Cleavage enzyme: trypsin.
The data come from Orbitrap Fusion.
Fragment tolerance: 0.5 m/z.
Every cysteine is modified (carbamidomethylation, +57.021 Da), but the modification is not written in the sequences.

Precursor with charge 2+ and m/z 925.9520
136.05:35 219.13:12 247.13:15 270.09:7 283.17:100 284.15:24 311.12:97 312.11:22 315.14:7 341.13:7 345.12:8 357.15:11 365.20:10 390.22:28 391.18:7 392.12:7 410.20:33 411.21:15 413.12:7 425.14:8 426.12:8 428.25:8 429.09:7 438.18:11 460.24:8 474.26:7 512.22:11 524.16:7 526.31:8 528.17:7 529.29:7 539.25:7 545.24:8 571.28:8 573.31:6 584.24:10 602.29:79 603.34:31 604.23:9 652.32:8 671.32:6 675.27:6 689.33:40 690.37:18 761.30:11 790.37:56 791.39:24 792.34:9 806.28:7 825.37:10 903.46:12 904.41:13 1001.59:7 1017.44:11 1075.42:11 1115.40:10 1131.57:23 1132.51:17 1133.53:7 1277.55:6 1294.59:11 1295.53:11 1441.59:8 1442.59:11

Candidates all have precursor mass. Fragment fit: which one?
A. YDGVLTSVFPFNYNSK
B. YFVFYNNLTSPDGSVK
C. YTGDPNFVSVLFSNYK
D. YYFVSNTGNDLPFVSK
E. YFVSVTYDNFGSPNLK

B, that is, YFVFYNNLTSPDGSVK.

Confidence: very high
Peak identities:
283.17	a2
311.12	b2
315.14	y3-H2O
390.22	y4
391.18	y4 M+1
410.20	b3
529.29	a4
539.25	b4-H2O
584.24	y6-H2O
602.29	y6
603.34	y6 M+1
671.32	y7-H2O
689.33	y7
690.37	y7 M+1
790.37	y8
791.39	y8 M+1
806.28	a6
903.46	y9
1017.44	y10
1131.57	y11
1132.51	y11 M+1
1277.55	y12-NH3
1294.59	y12
1295.53	y12 M+1
1441.59	y13